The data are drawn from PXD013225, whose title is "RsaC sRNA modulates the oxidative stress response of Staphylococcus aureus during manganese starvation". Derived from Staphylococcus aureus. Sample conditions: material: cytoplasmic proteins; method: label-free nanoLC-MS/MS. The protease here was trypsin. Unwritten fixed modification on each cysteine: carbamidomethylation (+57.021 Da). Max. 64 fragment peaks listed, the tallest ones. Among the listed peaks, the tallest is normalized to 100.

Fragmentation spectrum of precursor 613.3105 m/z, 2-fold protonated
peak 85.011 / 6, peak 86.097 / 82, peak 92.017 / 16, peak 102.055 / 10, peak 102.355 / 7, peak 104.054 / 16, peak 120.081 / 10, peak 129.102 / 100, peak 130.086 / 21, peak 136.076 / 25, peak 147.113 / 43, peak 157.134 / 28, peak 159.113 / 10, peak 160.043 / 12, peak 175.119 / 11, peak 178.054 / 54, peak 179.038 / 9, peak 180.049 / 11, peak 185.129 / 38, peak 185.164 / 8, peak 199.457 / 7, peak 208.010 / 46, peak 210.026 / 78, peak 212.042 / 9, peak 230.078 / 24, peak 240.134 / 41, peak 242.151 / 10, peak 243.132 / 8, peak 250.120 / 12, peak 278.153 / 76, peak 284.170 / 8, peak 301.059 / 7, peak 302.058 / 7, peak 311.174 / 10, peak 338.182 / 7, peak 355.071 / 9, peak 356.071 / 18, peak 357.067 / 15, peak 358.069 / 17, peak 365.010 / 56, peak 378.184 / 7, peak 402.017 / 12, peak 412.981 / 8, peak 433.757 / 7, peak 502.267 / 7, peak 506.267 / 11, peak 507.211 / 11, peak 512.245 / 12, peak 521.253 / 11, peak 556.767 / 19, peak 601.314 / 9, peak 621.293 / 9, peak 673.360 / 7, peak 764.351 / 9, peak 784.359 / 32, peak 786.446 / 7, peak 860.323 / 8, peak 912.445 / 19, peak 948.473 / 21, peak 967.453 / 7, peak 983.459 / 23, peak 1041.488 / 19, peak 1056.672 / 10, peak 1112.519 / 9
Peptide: LAEKYDLDMK
ID confidence: almost certain, 99%
Modified residues: none
Molecular formula: C54H88N12O18S
Precursor error: +0.3 ppm
Intensity explained: 48%
Bonds covered: 8 of 9
Assigned peaks:
ion	m/z
L/I immonium	86.097
E immonium	102.055
M immonium	104.054
y1-H2O	129.102
y1-NH3	130.086
Y immonium	136.076
y1	147.113
a2	157.134
b2	185.129
y2	278.153
y4	506.267
internal YDLD	507.211
y8-H2O++	512.245
y8++	521.253
y9++	556.767
y5	621.293
y6	784.359
y7	912.445
b8	948.473
y8	1041.488
y9	1112.519